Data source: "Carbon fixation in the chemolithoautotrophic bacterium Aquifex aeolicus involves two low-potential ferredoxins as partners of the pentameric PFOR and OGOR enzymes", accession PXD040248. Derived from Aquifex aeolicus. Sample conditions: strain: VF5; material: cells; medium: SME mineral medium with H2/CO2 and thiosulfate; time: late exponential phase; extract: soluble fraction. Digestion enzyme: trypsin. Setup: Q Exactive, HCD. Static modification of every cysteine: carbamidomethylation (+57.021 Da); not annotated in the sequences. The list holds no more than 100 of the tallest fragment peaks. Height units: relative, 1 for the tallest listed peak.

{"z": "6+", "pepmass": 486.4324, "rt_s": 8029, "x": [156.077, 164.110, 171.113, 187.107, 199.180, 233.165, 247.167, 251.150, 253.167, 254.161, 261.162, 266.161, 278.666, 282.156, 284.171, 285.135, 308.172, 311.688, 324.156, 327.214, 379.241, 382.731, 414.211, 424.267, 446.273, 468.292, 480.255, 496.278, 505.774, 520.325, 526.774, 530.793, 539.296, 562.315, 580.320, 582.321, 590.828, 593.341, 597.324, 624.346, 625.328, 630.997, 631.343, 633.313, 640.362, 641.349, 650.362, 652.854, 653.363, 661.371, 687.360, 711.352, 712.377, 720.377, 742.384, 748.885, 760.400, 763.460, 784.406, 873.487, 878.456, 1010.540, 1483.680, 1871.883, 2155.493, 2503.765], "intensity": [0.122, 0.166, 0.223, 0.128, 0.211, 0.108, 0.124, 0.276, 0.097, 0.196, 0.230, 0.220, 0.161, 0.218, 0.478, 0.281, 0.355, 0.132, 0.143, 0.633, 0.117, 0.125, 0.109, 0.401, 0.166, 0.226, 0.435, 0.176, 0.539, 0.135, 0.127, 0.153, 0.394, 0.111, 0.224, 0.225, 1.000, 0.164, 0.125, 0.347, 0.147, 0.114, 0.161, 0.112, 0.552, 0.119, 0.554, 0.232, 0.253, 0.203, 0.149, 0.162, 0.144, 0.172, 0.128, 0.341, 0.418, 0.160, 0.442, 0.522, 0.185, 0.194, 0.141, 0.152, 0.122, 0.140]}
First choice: GIRPPELLFHSVAGCVGIHLYEALHK, probability 0.99
Modifications: only the fixed ones; Elemental formula: C134H209N37O34S; Explained intensity: 63%; Backbone bonds with an ion: 18 of 25; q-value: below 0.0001; Protein match: OsmC family peroxiredoxin (aq_1515, O67481); Residues: 37-62; Order not shown by the fragments: G1-I2, L7-F9, H10-S11, Y21-E22, A23-L24, H25-K26
Marked peaks: b3^2 164.110, b2 171.113, internal SV 187.107, internal IH 251.150, internal RP 254.161, b5^2 261.162, y2-H2O 266.161, y2 284.171, internal FH 285.135, internal GIH 308.172, internal PPE 324.156, b3 327.214, internal HLY 414.211, b4 424.267, y4 468.292, internal RPPE 480.255, y8^2 505.774, y9^2 562.315, y10^2 590.828, b11^2 624.346, y17^3 630.997, y11^2 640.362, b6 650.362, y12^2 720.377, y6-H2O 742.384, y13^2 748.885, y6 760.400, y14^2 784.406, y7 873.487, y8 1010.540